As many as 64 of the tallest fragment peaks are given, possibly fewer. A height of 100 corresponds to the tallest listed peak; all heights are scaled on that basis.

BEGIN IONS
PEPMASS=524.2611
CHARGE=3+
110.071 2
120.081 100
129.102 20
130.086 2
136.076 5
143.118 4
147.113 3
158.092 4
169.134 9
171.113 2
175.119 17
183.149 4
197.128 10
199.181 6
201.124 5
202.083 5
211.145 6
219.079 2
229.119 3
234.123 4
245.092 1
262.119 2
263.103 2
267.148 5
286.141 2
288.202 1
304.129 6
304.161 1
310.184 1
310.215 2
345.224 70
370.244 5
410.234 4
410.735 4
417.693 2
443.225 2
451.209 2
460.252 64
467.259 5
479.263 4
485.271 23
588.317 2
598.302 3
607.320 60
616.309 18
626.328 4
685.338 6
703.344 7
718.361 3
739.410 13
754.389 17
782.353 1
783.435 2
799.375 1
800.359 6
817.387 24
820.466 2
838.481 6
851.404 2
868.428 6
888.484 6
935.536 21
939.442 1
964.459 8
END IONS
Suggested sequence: KAGLDMSNFFDGIR (confidence 99%)
Modifications: none | Intensity explained: 76% | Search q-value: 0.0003 | From protein: 3-hydroxyisobutyrate dehydrogenase (NEMVEDRAFT_v1g238019, A7RG59) | Position in protein: 213-226 | Precursor neutral mass: 1569.761 Da
Assignments:
120.081  b3-H2O++
345.224  y3
460.252  y4
607.320  y5
817.387  b8
485.271  b5
616.309  b6
754.389  y6
175.119  y1
964.459  b9
703.344  b7
685.338  b7-H2O
868.428  y7
800.359  b8-NH3
202.083  SN internal
370.244  b4
467.259  b5-H2O
201.124  LD-CO internal
158.092  y1-NH3
234.123  NF-CO internal
143.118  GL-CO internal
229.119  LD internal
598.302  b6-H2O
588.317  a6
171.113  GL internal
851.404  y7-NH3
219.079  MS internal
262.119  NF internal
443.225  y4-NH3
286.141  GLD internal
263.103  FD internal
799.375  b8-H2O
304.161  y5++
288.202  y2

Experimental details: Organism of origin: Nematostella vectensis. The digest was prepared with trypsin. Acquired on Q Exactive. These are deconvoluted peaks, so an ion of higher charge, the precursor included, can appear at its 1+ m/z.